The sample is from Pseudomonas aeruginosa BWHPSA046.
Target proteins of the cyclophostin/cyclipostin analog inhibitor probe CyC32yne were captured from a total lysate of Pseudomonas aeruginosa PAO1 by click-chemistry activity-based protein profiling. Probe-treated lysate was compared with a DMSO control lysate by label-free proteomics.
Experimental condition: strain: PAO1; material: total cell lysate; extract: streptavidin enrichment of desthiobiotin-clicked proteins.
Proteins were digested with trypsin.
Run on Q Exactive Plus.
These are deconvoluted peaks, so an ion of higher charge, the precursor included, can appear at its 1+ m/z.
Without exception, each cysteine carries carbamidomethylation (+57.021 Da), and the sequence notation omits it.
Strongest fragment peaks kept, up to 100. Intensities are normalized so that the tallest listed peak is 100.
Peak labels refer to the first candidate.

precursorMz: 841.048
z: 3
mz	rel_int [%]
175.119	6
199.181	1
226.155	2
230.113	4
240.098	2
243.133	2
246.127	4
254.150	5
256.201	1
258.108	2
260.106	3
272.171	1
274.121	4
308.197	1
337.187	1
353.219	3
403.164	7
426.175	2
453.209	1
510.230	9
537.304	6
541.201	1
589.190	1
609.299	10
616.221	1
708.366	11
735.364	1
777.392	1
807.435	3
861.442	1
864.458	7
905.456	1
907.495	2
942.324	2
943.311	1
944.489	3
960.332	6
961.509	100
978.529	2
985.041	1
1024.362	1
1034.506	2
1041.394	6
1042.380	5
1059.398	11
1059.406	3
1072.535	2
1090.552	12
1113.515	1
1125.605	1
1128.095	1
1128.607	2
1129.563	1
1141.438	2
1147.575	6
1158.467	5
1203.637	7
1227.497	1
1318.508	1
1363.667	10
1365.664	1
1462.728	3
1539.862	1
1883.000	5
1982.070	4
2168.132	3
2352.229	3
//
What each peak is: 175.12 -> y1 | 453.21 -> y3 | 510.23 -> y4 | 609.30 -> y5 | 708.37 -> y6 | 807.44 -> y7 | 864.46 -> y8 | 961.51 -> y9 | 1090.55 -> y10 | 1203.64 -> y11 | 1363.67 -> y12 | 1462.73 -> y13 | 258.11 -> b2 | 960.33 -> b8 | 1059.40 -> b9 | 1158.47 -> b10 | 1318.51 -> b11 | 944.49 -> y9-NH3 | 1072.54 -> y10-H2O | 240.10 -> b2-H2O | 426.18 -> b3-H2O | 541.20 -> b4-H2O | 942.32 -> b8-H2O | 943.31 -> b8-NH3 | 1041.39 -> b9-H2O | 1042.38 -> b9-NH3 | 1141.44 -> b10-NH3 | 230.11 -> a2 | 243.13 -> int(LE) | 246.13 -> int(CL-CO) | 254.15 -> int(PGV) | 260.11 -> int(VC) | 274.12 -> int(CL) | 353.22 -> int(PGVV) | 403.16 -> int(CLE)
Assignment: EQWDDGNN(+0.98)VVCLEPGVVVGYDR (50%) or EQWDDGN(+0.98)NVVCLEPGVVVGYDR (45%)
Protein: Arginine deiminase (arcA, P13981); Location: 353-374